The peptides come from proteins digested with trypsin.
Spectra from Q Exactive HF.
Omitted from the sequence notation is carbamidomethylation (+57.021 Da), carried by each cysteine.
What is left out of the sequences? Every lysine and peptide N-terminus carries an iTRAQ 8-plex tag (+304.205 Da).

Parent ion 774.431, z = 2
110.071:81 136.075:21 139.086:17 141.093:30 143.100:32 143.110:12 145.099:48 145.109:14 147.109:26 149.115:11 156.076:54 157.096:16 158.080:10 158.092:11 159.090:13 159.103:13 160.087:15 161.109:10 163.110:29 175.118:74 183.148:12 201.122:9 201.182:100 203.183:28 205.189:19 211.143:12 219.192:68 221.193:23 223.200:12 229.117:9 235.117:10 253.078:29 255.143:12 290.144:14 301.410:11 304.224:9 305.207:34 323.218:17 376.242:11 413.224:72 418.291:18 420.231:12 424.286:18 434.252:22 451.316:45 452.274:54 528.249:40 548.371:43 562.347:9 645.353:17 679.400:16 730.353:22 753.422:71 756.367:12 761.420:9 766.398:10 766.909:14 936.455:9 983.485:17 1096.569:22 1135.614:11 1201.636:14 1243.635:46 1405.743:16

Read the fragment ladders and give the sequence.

Precursor (2+) at m/z 774.431: neutral mass 1546.847 Da.

The y series goes from the C-terminus, and its starting value is water plus a proton (19.018):
y1 175.118: +156.100 = R
y3 413.224: +238.106 = possibly H + T
y4 528.249: +115.025 = D
y6 756.367: +228.118 = possibly D + L/I, or E + V
y8 983.485: +227.118 = possibly L/I + N, or Q + V
y9 1096.569: +113.084 = L/I
Mass difference, last y ion to MH+: 451.29 = F with the terminal +304.21

Reading from the N-terminal end, the b series starts at a proton (1.007):
b1 452.274: +451.267 = F with the terminal +304.21
b3 679.400: +227.126 = possibly A + R, or L/I + N, or Q + V
b ion 1135.614: +456.214 = an unresolved gap
The gap from the last b ion to the whole peptide (MH+, less water) is 394.23, which corresponds to an unresolved gap

The complement of y 983.485 lies 114.02 from b 679.400: N
The complement of y 756.367 lies 113.10 from b 679.400: L/I

Reading, N- to C-terminus: FLNL{228.118}D{238.106}R (unresolved stretches are given as masses). Leu and Ile weigh the same, so both are written L.

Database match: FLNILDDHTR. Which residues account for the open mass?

The gap of 228.118 is LD, calculated 228.111.
The gap of 238.106 is HT, calculated 238.107.
The peptide's calculated mass is 1546.841 Da.

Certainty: 0.99
Matched peaks:
175.118 → y1 +R
413.224 → y3 +HT
528.249 → y4 +D
756.367 → y6 +LD
983.485 → y8 +NI
1096.569 → y9 +L
452.274 → b1 +F
679.400 → b3 +LN
1135.614 → b7
158.092 → y1-17
424.286 → a1
110.071 → immonium H